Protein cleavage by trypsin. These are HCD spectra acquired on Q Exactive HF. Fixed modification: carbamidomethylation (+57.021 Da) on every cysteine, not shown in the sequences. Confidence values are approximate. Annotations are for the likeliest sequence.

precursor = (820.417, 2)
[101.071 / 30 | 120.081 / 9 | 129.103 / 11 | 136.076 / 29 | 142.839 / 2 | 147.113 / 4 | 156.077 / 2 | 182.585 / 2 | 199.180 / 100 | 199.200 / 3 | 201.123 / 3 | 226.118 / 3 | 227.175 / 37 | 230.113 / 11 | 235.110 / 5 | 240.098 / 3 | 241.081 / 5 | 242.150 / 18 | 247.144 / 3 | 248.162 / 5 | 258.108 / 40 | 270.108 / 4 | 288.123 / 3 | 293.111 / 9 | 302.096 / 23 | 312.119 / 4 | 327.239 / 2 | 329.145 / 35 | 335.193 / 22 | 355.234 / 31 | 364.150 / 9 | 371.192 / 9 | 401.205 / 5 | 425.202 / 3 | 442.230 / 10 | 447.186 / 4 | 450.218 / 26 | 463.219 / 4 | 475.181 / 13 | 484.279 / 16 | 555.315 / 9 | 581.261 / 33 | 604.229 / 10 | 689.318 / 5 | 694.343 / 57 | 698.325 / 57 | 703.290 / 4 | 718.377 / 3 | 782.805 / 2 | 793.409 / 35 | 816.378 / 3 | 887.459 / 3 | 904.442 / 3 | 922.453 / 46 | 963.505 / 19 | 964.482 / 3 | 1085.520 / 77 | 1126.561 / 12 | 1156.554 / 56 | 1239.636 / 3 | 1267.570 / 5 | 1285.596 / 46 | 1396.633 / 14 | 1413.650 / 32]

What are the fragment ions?
147.113	y1 +K
248.162	y2 +T
335.193	y3 +S
450.218	y4 +D
581.261	y5 +M
694.343	y6 +L
793.409	y7 +V
922.453	y8 +E
1085.520	y9 +Y
1156.554	y10 +A
1285.596	y11 +E
1413.650	y12 +Q
227.175	b2 +LI
355.234	b3 +Q
484.279	b4 +E
555.315	b5 +A
718.377	b6 +Y
129.103	y1-H2O
904.442	y8-H2O
1267.570	y11-H2O
1396.633	y12-NH3
698.325	y12-H2O²⁺
199.180	a2
327.239	a3
230.113	internal QE-CO
235.110	internal AY
240.098	internal QE-H2O
242.150	internal IQ
258.108	internal QE
293.111	internal YE
329.145	internal QEA
364.150	internal EAY
371.192	internal IQE
442.230	internal IQEA
463.219	internal AYEV
101.071	Imm-Q
136.076	Imm-Y

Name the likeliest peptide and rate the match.
- LIQEAYEVLMDSTK (99%)

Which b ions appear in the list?
b2, b3, b4, b5 and b6.